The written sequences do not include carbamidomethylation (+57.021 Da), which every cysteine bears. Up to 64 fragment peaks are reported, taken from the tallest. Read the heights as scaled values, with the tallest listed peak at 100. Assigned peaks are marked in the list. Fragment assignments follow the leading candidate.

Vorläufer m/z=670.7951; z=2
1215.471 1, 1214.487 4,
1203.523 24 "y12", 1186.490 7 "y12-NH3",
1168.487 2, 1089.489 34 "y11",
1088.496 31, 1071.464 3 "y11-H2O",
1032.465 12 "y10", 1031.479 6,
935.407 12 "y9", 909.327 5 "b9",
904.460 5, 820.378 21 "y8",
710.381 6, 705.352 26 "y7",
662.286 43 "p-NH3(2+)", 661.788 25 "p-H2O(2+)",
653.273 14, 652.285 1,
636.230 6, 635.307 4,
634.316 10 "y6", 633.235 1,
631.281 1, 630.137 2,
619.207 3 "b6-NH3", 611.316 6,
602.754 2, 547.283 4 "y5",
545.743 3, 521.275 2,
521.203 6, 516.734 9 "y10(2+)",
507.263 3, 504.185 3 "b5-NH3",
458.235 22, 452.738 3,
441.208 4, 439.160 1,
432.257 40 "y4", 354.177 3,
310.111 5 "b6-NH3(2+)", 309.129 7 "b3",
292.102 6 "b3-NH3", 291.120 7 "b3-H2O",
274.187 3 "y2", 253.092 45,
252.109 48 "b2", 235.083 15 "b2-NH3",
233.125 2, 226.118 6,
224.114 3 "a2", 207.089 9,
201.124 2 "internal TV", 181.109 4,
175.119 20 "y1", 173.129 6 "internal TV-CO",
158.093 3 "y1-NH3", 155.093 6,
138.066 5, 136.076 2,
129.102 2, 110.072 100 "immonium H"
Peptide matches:
1. HNGPN(+0.98)DASDGTVR (prob. 99%)
Mods: deamidation on N5 | Monoisotopic mass: 1339.5753 Da | Matched intensity: 70% | Cleavages seen: 11 of 12 | From protein: Heterogeneous nuclear ribonucleoprotein H3 (HNRNPH3, P31942) | Precursor neutral mass: 1339.576 Da | Residues whose order the peaks leave open: G10-T11

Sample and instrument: Species of origin: Homo sapiens. The sample: material: colorectal tissue, microdissected cells (FFPE); clinical group: adenoma. The proteins underwent trypsin digestion. MS/MS fragmentation: HCD.